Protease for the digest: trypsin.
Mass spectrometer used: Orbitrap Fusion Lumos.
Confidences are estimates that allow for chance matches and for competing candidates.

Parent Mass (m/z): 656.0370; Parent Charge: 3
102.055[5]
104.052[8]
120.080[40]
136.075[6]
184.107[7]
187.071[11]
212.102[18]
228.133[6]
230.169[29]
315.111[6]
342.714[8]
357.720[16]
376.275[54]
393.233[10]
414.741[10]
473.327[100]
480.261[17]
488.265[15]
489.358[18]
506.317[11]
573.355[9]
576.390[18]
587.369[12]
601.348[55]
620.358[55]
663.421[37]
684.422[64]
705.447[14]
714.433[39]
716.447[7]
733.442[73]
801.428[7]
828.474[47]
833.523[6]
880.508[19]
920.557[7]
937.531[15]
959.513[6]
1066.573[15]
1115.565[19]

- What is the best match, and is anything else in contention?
  [TMT6plex]-SGNIINMSSVASSLK[TMT6plex] - 0.99

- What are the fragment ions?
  [(376.275, "y1"), (489.358, "y2"), (576.390, "y3"), (663.421, "y4"), (833.523, "y6"), (920.557, "y7"), (488.265, "b3"), (601.348, "b4"), (714.433, "b5"), (828.474, "b6"), (959.513, "b7"), (716.447, "y5-H2O"), (1115.565, "b9-H2O"), (573.355, "a4"), (104.052, "imm(M)"), (230.169, "intact tag")]
Looks chimeric with: [TMT6plex]-YLNIFGESQPNPK[TMT6plex] (3+, m/z 655.70): y2 473.327, b2 506.317, y3 587.369, b3 620.358, y4 684.422, b4 733.442, b5 880.508, b6 937.531, b7 1066.573